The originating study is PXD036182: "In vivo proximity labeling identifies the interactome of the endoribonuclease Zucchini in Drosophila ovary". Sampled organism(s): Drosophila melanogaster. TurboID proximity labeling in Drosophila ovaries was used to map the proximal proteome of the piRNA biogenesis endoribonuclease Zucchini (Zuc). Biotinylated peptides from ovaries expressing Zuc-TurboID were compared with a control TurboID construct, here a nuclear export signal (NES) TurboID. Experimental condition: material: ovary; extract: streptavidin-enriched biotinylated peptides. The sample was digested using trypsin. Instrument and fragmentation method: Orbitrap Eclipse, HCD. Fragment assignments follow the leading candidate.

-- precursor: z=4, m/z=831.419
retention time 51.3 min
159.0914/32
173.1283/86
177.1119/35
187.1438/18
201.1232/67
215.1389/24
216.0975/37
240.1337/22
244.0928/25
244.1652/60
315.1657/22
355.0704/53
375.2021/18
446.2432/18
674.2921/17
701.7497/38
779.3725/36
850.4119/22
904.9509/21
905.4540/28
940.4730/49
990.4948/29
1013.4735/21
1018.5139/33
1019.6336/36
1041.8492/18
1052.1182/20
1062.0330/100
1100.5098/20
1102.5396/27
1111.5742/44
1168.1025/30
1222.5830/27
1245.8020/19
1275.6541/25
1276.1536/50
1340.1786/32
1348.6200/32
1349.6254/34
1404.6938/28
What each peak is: {"a2": 173.1283, "b2": 201.1232, "int(SQ)": 216.0975, "b3-H2O": 240.1337, "y2": 244.1652, "b4": 315.1657, "int(GVAF)": 375.2021, "y4": 446.2432, "y7": 779.3725, "y8": 850.4119, "y15 2+": 904.9509, "y15 2+ isotope": 905.4540, "y16 2+": 940.4730, "y9": 1013.4735, "y18 2+": 1018.5139, "y19 2+": 1062.0330, "y10": 1100.5098, "y20 2+": 1111.5742, "y21 2+": 1168.1025, "y23 2+": 1275.6541, "y23 2+ isotope": 1276.1536, "y24 2+": 1340.1786, "y12": 1348.6200, "y12 isotope": 1349.6254, "y25 2+": 1404.6938}
Sequence: VTGGSLEESQLVSGVAFKK[+57.0215]TFSYAGFEMAPK [35%] / VTGGSLEESQLVSGVAFK[+57.0215]KTFSYAGFEMAPK [35%]
These differ only in where the modification sits.
Observed mass: 3321.647 Da